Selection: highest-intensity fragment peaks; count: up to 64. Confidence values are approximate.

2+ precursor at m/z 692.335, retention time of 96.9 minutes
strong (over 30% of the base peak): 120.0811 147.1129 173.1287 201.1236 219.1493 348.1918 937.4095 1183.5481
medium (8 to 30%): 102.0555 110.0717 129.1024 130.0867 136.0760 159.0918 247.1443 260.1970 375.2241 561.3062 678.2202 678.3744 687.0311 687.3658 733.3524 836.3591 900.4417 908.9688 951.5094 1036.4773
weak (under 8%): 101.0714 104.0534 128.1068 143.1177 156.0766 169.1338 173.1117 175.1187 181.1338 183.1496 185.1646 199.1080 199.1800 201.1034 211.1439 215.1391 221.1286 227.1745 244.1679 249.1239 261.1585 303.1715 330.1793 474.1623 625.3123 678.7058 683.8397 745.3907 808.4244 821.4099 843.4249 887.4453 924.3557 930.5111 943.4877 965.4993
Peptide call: SIFVTCGDWDLK
Assignment confidence: very high
Formula: C63H94N14O19S
Matched intensity: 70%
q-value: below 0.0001
Species: Mus musculus
Measured neutral mass: 1382.655 Da
Order not shown by the fragments: S1-I2, G7-D8
Fragment ions: {"120.0811": "imm F", "129.1024": "y1-H2O", "130.0867": "y1-NH3", "147.1129": "y1", "159.0918": "imm W", "173.1287": "a2", "201.1236": "b2", "219.1493": "FV-CO internal", "247.1443": "FV internal", "260.1970": "y2", "261.1585": "IF internal", "330.1793": "b3-H2O", "348.1918": "b3", "375.2241": "y3", "474.1623": "GDWD internal", "561.3062": "y4", "733.3524": "y6", "836.3591": "y7", "937.4095": "y8", "1036.4773": "y9", "1183.5481": "y10"}

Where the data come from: Taxonomy: Mus musculus. Enzyme: trypsin. Setup: Q Exactive HF, HCD.